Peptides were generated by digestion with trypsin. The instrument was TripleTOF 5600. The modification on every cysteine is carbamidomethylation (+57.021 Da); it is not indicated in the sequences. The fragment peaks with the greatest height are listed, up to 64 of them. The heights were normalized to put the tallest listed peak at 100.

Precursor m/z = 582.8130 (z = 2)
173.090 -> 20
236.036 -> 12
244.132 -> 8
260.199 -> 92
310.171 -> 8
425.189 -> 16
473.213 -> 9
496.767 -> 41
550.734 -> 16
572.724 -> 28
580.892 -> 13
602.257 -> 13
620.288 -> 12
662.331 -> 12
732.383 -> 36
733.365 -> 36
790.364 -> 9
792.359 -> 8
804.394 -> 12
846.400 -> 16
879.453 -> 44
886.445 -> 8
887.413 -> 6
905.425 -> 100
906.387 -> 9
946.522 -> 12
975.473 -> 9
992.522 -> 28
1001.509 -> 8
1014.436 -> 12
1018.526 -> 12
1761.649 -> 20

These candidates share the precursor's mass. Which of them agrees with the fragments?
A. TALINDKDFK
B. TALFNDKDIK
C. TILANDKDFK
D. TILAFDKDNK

B
Number of matched b and y ions: 5 for A, 9 for B, 1 for C and 1 for D.

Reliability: secure
Fragment assignments:
* 173.090 = b2
* 260.199 = y2
* 496.767 = y8^2
* 662.331 = b6
* 732.383 = y6
* 879.453 = y7
* 887.413 = b8-H2O
* 905.425 = b8
* 975.473 = y8-NH3
* 992.522 = y8
* 1001.509 = b9-NH3
* 1018.526 = b9